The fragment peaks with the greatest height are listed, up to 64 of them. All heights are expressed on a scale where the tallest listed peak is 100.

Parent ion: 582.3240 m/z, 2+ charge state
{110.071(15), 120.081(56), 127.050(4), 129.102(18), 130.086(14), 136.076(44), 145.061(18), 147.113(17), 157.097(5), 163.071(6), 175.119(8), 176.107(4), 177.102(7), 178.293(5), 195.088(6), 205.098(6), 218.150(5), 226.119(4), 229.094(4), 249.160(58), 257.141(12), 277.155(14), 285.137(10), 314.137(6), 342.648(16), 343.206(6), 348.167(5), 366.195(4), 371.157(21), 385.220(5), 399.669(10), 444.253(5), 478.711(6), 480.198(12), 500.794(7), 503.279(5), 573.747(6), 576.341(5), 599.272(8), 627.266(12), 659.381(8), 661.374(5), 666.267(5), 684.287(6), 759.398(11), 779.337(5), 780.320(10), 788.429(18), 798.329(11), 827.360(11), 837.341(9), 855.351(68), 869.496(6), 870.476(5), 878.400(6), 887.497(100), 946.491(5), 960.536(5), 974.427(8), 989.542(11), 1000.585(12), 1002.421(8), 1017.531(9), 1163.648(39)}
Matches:
* YIVERPSTAK	high
Molecular formula: C52H86N14O16
Calculated mass: 1162.6346 Da
Precursor error: -1.0 ppm
Share of listed intensity explained: 48%
Bonds covered: 7 of 9
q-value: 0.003
Organism: Mus musculus
Cleavage: one end was not made by the enzyme
Marked peaks:
y8 887.497
a2 249.160
immonium Y 136.076
p 1163.648
y7 788.429
y1-H2O 129.102
y1 147.113
b2 277.155
y1-NH3 130.086
y9 1000.585
a9 989.542
b9 1017.531
y6 659.381
y9(2+) 500.794
y8-H2O 869.496
y8(2+) 444.253
y8-NH3 870.476
y2 218.150
y5 503.279
int(VER) 385.220
b5 661.374
b8 946.491

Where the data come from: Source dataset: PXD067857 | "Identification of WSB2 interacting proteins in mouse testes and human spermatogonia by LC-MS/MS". The study covers Homo sapiens and Mus musculus. Conditions of this sample: material: testis lysate; treatment: control IgG pull-down. The protease used was trypsin. Acquired on Orbitrap Fusion Lumos. Fragment m/z values are singly charged equivalents where a charge could be assigned, and as recorded otherwise.